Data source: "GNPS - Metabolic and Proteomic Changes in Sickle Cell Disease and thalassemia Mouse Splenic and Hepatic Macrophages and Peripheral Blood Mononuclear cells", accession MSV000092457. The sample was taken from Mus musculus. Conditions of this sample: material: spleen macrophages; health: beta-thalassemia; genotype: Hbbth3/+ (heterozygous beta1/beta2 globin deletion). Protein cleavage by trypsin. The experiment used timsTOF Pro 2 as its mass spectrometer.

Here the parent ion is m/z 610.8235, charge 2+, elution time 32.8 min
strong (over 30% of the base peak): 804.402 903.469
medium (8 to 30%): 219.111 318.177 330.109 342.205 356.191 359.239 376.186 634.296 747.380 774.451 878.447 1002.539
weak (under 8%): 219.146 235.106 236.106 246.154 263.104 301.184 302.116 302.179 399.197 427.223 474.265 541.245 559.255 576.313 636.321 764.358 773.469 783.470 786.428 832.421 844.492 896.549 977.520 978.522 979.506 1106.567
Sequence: AFVVGIC(+57.02)DLAR
Reliability: very high, 99%
PTMs: carbamidomethylation on C7; Chemical formula: C54H89N15O15S; Calculated mass: 1219.6383 Da; Backbone bonds with an ion: 8 of 10; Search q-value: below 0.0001; Source protein: Arf-GAP with coiled-coil, ANK repeat and PH domain-containing protein 1 (Acap1, Q8K2H4); Residues: 58-68; Protein's organism: Mus musculus; Neutral mass: 1219.632 Da
Assignments:
- 246.154: y2
- 359.239: y3
- 634.296: y5
- 804.402: y7
- 903.469: y8
- 1002.539: y9
- 219.111: b2
- 318.177: b3
- 474.265: b5
- 747.380: b7
- 342.205: y3-NH3